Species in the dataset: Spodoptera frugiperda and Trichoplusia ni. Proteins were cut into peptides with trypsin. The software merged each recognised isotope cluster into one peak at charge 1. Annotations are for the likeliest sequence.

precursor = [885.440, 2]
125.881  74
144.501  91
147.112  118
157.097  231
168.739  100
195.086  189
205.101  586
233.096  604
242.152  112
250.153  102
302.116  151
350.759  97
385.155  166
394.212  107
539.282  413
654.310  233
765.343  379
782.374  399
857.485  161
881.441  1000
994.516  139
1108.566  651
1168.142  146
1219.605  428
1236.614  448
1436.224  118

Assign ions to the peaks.
147.112 = y1, 539.282 = y4, 654.310 = y5, 782.374 = y6, 881.441 = y7, 994.516 = y8, 1108.566 = y9, 1236.614 = y10, 233.096 = b2, 765.343 = y6-NH3, 1219.605 = y10-NH3, 302.116 = b3-H2O, 205.101 = a2, 242.152 = internal LQ

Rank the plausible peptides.
TMSTLQNIVQDTYQK [very strong]

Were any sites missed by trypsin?
Missed sites: 0.

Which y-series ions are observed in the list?
y1, y4, y5, y6, y7, y8, y9 and y10.

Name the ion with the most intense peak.
For m/z 881.441, the assignment is y7: the last 7 residues (VQDTYQK), charge 1+.